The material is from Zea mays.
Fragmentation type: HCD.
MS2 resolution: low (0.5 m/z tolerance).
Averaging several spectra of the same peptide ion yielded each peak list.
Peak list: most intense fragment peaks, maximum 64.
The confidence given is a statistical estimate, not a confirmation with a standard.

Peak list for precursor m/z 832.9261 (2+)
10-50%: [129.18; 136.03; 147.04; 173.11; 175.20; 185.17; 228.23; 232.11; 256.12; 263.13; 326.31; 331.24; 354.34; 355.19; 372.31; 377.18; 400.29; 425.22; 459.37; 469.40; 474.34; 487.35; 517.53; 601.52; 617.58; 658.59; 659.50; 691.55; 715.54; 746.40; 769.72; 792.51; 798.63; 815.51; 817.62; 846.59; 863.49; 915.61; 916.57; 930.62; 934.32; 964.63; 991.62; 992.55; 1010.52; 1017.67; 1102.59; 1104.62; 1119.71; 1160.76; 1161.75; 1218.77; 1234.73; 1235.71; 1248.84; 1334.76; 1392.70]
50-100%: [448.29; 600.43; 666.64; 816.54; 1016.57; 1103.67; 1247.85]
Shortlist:
- ATTGSSGSTVTDLGVVGR, 0.99
Theoretical neutral mass: 1663.8377 Da | Order not fixed by the main ion series: A1-T2, T3-S5
Matched peaks: 173.11 is b2+ | 175.20 is y1+ | 232.11 is y2+ | 256.12 is b3-H2O+ | 331.24 is y3+ or b4+ | 400.29 is b5-H2O+ | 469.40 is y5-H2O+ | 487.35 is y5+ | 600.43 is y6+ | 601.52 is y6+ iso1 | 715.54 is y7+ | 816.54 is y8+ | 817.62 is y8+ iso1 | 915.61 is y9+ | 916.57 is y9+ iso1 | 1016.57 is y10+ | 1017.67 is y10+ iso1 | 1103.67 is y11+ | 1104.62 is y11+ iso1 | 1160.76 is y12+ | 1235.71 is b14+ | 1247.85 is y13+ | 1248.84 is y13+ iso1 | 1334.76 is y14+ or b15+